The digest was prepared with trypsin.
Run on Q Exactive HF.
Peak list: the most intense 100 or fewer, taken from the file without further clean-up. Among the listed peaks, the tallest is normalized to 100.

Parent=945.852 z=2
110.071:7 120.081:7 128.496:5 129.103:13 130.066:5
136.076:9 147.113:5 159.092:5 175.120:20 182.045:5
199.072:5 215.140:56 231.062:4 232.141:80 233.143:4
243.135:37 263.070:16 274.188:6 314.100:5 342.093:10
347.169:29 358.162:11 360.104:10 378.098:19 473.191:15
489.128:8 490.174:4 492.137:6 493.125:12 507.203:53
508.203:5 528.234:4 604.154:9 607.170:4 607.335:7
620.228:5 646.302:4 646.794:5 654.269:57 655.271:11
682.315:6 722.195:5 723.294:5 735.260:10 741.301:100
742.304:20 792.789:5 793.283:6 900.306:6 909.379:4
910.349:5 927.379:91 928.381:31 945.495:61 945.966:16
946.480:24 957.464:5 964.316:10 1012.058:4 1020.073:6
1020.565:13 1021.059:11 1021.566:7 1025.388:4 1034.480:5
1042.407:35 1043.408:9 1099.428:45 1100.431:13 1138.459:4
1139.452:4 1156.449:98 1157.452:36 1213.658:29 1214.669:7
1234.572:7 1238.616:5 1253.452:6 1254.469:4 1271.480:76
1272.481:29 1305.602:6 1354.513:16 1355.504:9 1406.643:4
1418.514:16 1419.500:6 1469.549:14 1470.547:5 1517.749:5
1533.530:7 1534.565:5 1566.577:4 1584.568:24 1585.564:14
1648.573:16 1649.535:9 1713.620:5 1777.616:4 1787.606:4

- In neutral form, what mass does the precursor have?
  By the relation M = (m/z − 1.00728) × 2, M is 1889.689 Da.

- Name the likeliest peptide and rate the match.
  IEDDM[Oxidation]DGGDWSFC[Carbamidomethyl]DGR [99%]

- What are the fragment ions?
  175.120 = y_1+; 232.141 = y_2+; 347.169 = y_3+; 507.203 = y_4+; 654.269 = y_5+; 741.301 = y_6+; 927.379 = y_7+; 1042.407 = y_8+; 1099.428 = y_9+; 1156.449 = y_10+; 1271.480 = y_11+; 1418.514 = y_12+; 1533.530 = y_13+; 1648.573 = y_14+; 1777.616 = y_15+; 243.135 = b_2+; 358.162 = b_3+; 473.191 = b_4+; 620.228 = b_5+; 735.260 = b_6+; 964.316 = b_9+; 490.174 = y_4-NH3+; 723.294 = y_6-H2O+; 909.379 = y_7-H2O+; 910.349 = y_7-NH3+; 1025.388 = y_8-NH3+; 1354.513 = y_12-CH4SO+; 1469.549 = y_13-CH4SO+; 1584.568 = y_14-CH4SO+; 1713.620 = y_15-CH4SO+; 215.140 = a_2+; 231.062 = int. DD; 263.070 = int. DM[Oxidation]; 342.093 = int. EDD-H2O; 360.104 = int. EDD; 378.098 = int. DDM[Oxidation]; 493.125 = int. DDM[Oxidation]D; 120.081 = imm(F); 159.092 = imm(W); 233.143 = y_2+ isotope; 508.203 = y_4+ isotope; 655.271 = y_5+ isotope; 742.304 = y_6+ isotope; 928.381 = y_7+ isotope; 1043.408 = y_8+ isotope; 1100.431 = y_9+ isotope; 1157.452 = y_10+ isotope; 1272.481 = y_11+ isotope; 1470.547 = y_13-CH4SO+ isotope; 1585.564 = y_14-CH4SO+ isotope

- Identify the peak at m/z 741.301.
  m/z 741.301: y_6+, the last 6 residues (SFCDGR), charge 1+.

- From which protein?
  Integrin alpha-6 (ITGA6, P23229), residues 163 to 178.

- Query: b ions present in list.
  b2, b3, b4, b5, b6 and b9.

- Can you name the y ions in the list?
  y1, y2, y3, y4, y5, y6, y7, y8, y9, y10, y11, y12, y13, y14 and y15.